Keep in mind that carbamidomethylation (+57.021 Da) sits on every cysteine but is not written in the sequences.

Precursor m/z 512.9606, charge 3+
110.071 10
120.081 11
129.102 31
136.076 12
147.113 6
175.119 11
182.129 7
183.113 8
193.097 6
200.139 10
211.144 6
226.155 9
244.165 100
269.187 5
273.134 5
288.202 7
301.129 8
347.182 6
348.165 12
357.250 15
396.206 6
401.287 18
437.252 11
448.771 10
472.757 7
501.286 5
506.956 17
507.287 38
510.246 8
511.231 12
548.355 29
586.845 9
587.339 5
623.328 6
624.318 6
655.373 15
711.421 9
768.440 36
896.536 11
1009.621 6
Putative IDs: {"QVHYLKGYFLLR": "99%"}
Elemental formula: C75H113N19O16
Theoretical neutral mass: 1535.8613 Da
Precursor error: -0.8 ppm
Matched intensity: 61%
Residues the ladder does not order: Q1-V2
Peaks accounted for:
y1	175.12
y2	288.20
y3	401.29
y4	548.36
y5	711.42
y6	768.44
y7	896.54
y7^2	448.77
y8	1009.62
y9^2	586.85
y10^2	655.37
y10^3	437.25
b3-18	347.18
b3-17	348.17
b4-18	510.25
b4-17	511.23
b5-18	623.33
b5-17	624.32
a2	200.14
precursor-18^3	506.96
precursor-17^3	507.29
internal HY-28	273.13
internal HY	301.13
H immonium	110.07
F immonium	120.08
Y immonium	136.08

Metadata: Sample details: run type: standard. MS2 fragmentation method: HCD. Material: synthetic peptides.